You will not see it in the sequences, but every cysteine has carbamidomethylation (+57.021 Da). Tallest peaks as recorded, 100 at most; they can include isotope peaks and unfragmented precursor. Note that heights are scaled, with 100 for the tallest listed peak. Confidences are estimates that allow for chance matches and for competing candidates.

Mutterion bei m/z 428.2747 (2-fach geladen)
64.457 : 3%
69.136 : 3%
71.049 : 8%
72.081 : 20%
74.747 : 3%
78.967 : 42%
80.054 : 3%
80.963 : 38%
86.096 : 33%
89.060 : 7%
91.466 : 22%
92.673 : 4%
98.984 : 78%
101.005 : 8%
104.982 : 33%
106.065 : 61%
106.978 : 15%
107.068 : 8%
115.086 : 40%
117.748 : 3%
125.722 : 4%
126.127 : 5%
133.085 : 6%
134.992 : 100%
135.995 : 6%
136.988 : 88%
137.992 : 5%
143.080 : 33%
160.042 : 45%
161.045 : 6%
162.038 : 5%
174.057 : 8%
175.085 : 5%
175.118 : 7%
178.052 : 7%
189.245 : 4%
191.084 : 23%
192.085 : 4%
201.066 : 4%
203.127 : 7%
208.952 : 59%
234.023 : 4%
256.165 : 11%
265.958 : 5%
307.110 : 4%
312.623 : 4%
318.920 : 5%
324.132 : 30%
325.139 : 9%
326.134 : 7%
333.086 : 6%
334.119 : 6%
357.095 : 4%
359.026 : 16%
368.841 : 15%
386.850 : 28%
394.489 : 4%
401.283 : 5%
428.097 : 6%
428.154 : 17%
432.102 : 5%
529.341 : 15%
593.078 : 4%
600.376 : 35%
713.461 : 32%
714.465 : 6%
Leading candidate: AALALLQR
Est. probability: 0.95
Mods: none | Molecular formula: C38H70N12O10 | Theoretical neutral mass: 854.5338 Da | Intensity explained: 19% | From protein: Frizzled-8 (FZD8, Q9H461) | Organism: Homo sapiens
Peak identities:
y(1) 175.118
y(4) 529.341
y(5) 600.376
y(6) 713.461
b(2) 143.080
b(3) 256.165
a(2) 115.086
immonium L/I 86.096
y(6) 13C 714.465

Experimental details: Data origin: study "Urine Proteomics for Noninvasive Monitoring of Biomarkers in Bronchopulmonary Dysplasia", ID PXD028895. This one is from Homo sapiens. Conditions of this sample: material: urine; time: within 72 hours of birth; extract: MStern Blotting tryptic digest. The protease here was trypsin. Acquisition details: instrument Q Exactive, fragmentation HCD.